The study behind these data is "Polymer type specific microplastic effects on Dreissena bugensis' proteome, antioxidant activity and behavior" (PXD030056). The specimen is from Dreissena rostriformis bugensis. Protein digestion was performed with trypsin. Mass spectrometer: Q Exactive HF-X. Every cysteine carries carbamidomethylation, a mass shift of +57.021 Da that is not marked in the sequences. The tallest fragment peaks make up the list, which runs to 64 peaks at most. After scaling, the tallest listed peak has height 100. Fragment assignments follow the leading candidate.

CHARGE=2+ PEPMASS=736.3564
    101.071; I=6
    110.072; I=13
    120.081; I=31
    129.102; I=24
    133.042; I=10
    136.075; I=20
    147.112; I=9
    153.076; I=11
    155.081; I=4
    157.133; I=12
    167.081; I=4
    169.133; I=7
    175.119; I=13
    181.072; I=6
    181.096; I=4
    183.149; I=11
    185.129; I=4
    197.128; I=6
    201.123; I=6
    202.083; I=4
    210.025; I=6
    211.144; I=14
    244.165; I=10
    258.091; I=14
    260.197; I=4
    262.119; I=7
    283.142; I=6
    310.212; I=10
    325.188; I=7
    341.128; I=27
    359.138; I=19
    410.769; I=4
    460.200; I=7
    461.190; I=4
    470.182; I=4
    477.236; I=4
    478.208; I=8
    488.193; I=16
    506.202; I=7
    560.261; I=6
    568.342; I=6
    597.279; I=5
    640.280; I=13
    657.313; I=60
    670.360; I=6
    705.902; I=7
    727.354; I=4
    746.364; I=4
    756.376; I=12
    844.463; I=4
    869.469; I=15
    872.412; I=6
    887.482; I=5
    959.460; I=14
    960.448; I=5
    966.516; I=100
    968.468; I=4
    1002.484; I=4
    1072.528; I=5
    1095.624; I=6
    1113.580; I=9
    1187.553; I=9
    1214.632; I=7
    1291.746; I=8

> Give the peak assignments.
101.071: imm. Q
120.081: imm. F
133.042: a1
169.133: int VP-CO
175.119: y1
183.149: int PL-CO
197.128: int VP
211.144: int PL
258.091: b2
310.212: int PLV
341.128: b3-H2O
359.138: b3
478.208: a4
488.193: b4-H2O
506.202: b4
560.261: y4
640.280: y5-NH3
657.313: y5
727.354: precursor-H2O²⁺
756.376: y6
869.469: y7
966.516: y8
1113.580: y9
1214.632: y10

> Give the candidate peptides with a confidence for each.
{"CPTFPLVPPQCR": 0.90}

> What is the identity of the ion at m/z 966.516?
m/z 966.516, ion y8, the last 8 residues (PLVPPQCR), charge 1+.